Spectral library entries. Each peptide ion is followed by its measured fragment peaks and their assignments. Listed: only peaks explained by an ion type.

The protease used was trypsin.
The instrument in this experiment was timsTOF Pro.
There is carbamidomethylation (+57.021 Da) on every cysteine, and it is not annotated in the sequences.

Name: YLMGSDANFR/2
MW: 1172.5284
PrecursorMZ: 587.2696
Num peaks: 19
249.157 5 a2
260.088 1 int GSD
277.153 4 b2
305.157 2 y2-NH3
419.199 1 y3-NH3
436.230 2 y3
448.181 2 int DANF
490.239 1 y4-NH3
507.265 34 y4
622.292 7 y5
692.299 4 y6-NH3
709.325 14 y6
748.330 9 y7-H2O
766.345 87 y7
879.378 9 y8-H2O
880.356 3 y8-NH3
897.386 100 y8
993.444 1 y9-NH3
1010.468 15 y9
Estimated confidence: very strong

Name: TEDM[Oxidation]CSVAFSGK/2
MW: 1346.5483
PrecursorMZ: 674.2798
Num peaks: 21
291.162 8 y3
328.108 8 b3-H2O
346.118 8 b3
428.202 6 y8^2
429.161 6 b4-CH4SO
438.234 33 y4
493.157 9 b4
493.206 6 y9-NH3^2
501.721 6 y9^2
509.269 100 y5
559.234 8 y10^2
608.340 30 y6
642.276 23 parent-CH4SO^2
665.279 6 parent-H2O^2
695.369 44 y7
722.211 12 b6-H2O
855.403 100 y8
892.319 9 b8-H2O
910.330 8 b8
1002.430 27 y9
1117.463 56 y10
Estimated confidence: very strong

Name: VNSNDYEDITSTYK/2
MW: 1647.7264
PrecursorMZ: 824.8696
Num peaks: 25
301.149 5 b3
317.108 10 int SND
411.223 4 y3
480.243 4 y4-H2O
498.254 22 y4
513.193 16 b5-NH3
530.216 9 b5
599.302 35 y5
676.249 11 b6-NH3
709.307 4 y12-H2O^2
709.800 6 y12-NH3^2
712.384 11 y6
766.323 7 y13-H2O^2
805.290 5 b7-NH3
827.409 29 y7
920.324 6 b8-NH3
956.450 41 y8
1119.516 20 y9
1151.491 6 b10
1234.547 18 y10
1348.594 16 y11
1435.619 36 y12
1531.640 16 y13-H2O
1549.659 15 y13
1648.724 100 parent
Estimated confidence: very strong